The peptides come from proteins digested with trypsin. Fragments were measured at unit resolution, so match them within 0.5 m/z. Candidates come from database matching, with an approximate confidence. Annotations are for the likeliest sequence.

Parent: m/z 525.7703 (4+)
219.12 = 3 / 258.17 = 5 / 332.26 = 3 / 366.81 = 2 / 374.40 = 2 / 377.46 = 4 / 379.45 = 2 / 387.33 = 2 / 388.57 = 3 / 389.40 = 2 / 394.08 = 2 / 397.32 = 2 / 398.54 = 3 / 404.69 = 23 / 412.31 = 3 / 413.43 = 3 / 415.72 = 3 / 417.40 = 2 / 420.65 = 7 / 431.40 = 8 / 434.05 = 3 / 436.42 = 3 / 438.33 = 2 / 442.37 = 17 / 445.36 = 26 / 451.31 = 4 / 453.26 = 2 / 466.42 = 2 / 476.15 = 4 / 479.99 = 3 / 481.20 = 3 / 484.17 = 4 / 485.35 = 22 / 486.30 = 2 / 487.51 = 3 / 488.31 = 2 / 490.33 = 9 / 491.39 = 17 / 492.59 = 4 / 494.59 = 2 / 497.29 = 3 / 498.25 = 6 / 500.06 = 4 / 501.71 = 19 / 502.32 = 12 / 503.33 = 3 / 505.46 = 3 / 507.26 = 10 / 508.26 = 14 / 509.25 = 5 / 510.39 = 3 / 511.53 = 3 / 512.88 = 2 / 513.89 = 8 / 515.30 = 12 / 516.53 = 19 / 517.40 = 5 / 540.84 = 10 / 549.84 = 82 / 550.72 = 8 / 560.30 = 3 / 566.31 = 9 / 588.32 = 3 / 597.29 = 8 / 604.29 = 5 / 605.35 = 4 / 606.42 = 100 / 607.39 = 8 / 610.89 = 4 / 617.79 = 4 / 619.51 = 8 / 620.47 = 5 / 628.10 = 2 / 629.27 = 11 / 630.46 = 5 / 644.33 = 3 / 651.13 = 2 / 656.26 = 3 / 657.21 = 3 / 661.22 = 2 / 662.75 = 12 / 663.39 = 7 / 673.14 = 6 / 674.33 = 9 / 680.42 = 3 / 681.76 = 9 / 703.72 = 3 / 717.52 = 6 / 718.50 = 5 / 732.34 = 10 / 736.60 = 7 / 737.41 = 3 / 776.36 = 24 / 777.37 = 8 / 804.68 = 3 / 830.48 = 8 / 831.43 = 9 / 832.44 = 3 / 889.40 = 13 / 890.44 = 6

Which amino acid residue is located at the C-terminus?
R, arginine.

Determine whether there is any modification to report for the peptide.
No.

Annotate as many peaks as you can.
ion	m/z
b2	258.17
b3	387.33
y10+++	404.69
y11+++	442.37
b7++	445.36
y8++	485.35
y12+++	491.39
b8++	501.71
y9-H2O++	540.84
y9++	549.84
b9++	566.31
y10++	606.42
b5	629.27
b5 13C	630.46
y11++	662.75
b11++	674.33
b6	776.36
b6 13C	777.37
b7	889.40
b7 13C	890.44

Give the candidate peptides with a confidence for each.
KEELEFLLEESEHIAQR (prob. 99%)

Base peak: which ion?
The peak at m/z 606.42 comes from y10++, that is, the last 10 residues (LEESEHIAQR), charge 2+.

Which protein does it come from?
dynamin GTPase (CGI_10003697, K1QY12), residues 645 to 661.